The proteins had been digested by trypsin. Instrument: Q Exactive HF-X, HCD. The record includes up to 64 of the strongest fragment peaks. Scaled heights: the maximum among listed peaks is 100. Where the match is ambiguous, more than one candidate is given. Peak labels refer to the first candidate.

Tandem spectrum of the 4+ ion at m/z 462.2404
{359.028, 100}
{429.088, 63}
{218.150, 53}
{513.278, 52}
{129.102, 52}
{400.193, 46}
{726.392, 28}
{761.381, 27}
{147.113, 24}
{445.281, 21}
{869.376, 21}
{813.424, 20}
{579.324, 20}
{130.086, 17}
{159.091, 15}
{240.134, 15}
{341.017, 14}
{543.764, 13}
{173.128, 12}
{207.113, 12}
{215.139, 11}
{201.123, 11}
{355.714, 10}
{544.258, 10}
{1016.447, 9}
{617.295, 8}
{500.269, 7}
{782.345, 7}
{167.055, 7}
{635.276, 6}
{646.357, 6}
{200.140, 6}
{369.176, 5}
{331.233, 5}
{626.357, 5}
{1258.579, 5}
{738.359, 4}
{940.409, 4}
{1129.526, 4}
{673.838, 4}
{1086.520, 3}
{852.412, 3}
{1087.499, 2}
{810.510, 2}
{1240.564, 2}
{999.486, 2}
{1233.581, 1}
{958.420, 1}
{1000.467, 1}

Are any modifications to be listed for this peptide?
None.

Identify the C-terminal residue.
K, that is, lysine.

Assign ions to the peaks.
147.113 = y1 +K; 218.150 = y2 +A; 852.412 = y7; 999.486 = y8 +F; 1086.520 = y9 +S; 543.764 = y9^2; 1233.581 = y10 +F; 617.295 = y10^2; 673.838 = y11^2 +L; 738.359 = y12^2 +E; 500.269 = b4; 129.102 = y1-H2O; 130.086 = y1-NH3; 200.140 = y2-H2O; 201.123 = y2-NH3; 215.139 = a2

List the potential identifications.
IEKELFSFFRDTDAK
Match confidence: 99%

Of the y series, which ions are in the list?
y1, y2, y7, y8, y9, y10, y11 and y12.

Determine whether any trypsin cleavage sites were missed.
The number of missed sites is 2: after K3 and R10.

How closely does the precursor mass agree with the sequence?
Error +0.9 ppm vs. calculated m/z 462.2400.

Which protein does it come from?
PHD finger protein 3 (Phf3, B2RQG2), residues 941 to 955.